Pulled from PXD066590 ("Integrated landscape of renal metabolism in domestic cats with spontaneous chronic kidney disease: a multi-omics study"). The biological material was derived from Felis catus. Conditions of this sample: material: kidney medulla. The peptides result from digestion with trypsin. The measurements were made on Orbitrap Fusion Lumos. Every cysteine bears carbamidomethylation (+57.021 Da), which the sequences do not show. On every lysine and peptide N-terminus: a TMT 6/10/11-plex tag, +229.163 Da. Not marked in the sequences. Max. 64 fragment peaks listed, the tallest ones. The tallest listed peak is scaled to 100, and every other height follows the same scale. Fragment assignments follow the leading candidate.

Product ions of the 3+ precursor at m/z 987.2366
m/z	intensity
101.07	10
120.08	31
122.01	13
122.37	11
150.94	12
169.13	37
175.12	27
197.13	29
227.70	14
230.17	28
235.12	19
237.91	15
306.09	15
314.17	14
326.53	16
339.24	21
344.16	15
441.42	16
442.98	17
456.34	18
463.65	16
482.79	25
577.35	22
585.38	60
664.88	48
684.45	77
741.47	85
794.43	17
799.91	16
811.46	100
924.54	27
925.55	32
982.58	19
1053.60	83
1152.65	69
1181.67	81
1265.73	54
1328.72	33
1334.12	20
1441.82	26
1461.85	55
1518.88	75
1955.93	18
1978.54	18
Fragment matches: 175.12 y1; 577.35 y5; 811.46 y7; 924.54 y8; 1152.65 y10; 1265.73 y11; 1461.85 y13; 1518.88 y14; 456.34 b2; 585.38 b3; 684.45 b4; 741.47 b5; 925.55 b7; 982.58 b8; 1181.67 b10; 1328.72 b11; 1441.82 b12; 794.43 y7-NH3; 169.13 internal PV-CO; 197.13 internal PV; 235.12 internal PH; 344.16 internal SGAQ; 101.07 imm(Q); 120.08 imm(F); 230.17 cleaved tag
Top candidate: LIEVGPSGAQFLGPVIVEIPHFAALR (prob. 0.99)
Modifications: only the fixed ones
Formula: C137[13C]4H224N33[15N]O35
Precursor error: -0.6 ppm
Intensity explained: 72%
Taxon: Felis catus
Order not shown by the fragments: L1-I2, P6-S7, A9-Q10, P14-V15, V17-E18, P20-H21, F22-L25